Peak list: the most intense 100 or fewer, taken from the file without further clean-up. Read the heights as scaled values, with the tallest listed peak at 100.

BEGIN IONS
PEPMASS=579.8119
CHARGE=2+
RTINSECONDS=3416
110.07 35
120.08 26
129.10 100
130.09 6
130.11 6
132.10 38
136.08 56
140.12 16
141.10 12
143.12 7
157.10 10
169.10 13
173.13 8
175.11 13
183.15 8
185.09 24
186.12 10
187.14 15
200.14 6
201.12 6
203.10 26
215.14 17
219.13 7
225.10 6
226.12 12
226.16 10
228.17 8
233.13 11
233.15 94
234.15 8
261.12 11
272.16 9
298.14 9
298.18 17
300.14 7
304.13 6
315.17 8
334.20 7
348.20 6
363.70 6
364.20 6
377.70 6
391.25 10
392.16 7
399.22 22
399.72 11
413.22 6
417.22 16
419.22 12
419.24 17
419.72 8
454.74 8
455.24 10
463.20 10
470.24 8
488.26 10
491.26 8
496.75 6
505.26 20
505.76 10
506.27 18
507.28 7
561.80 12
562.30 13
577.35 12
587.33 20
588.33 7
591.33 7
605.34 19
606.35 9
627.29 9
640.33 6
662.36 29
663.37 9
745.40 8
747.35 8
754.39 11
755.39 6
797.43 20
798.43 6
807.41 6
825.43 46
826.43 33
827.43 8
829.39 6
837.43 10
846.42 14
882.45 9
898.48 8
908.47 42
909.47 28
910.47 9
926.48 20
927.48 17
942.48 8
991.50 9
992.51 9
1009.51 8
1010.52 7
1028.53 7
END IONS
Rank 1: APLHSVGYTTL - 0.99
Mods: none | Molecular formula: C53H83N13O16 | Monoisotopic mass: 1157.6081 Da | Backbone bonds with an ion: 8 of 10 | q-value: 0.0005 | Protein: SPRY domain-containing SOCS box protein 1 (SPSB1, Q96BD6) | Position in protein: 122-132 | Measured neutral mass: 1157.609 Da | Stretches of unproven order: A1-P2, L3-H4
Ion assignments: 110.07: imm. H; 129.10: int VG-28; 130.11: int VG-28 isotope; 132.10: y1; 136.08: imm. Y; 141.10: a2; 157.10: int VG; 169.10: b2; 175.11: int TT-28; 185.09: int TT-18; 203.10: int TT; 215.14: y2-18; 225.10: int HS; 233.15: y2; 234.15: y2 isotope; 334.20: y3; 348.20: int PLH; 391.25: a4; 413.22: b8(2+); 419.24: b4; 454.74: b9-18(2+); 488.26: b5-18; 505.26: b10-18(2+); 505.76: b10-18(2+) isotope; 506.27: b5; 507.28: b5 isotope; 577.35: a6; 587.33: b6-18; 588.33: b6-18 isotope; 591.33: int PLHSVG; 605.34: b6; 606.35: b6 isotope; 662.36: b7; 663.37: b7 isotope; 797.43: a8; 798.43: a8 isotope; 807.41: b8-18; 825.43: b8; 826.43: b8 isotope; 827.43: b8 2nd isotope; 898.48: a9; 908.47: b9-18; 909.47: b9-18 isotope; 910.47: b9-18 2nd isotope; 926.48: b9; 927.48: b9 isotope; 1009.51: b10-18; 1010.52: b10-18 isotope

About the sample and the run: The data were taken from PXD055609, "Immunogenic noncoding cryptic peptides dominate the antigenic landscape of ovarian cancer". organism=Homo sapiens. Sample details: clinical group: metastatic ovarian cancer; extract: HLA class I immunopeptidome. The spectra come from peptides that were not subjected to protease digestion. MS instrument: Orbitrap Eclipse | fragmentation: HCD.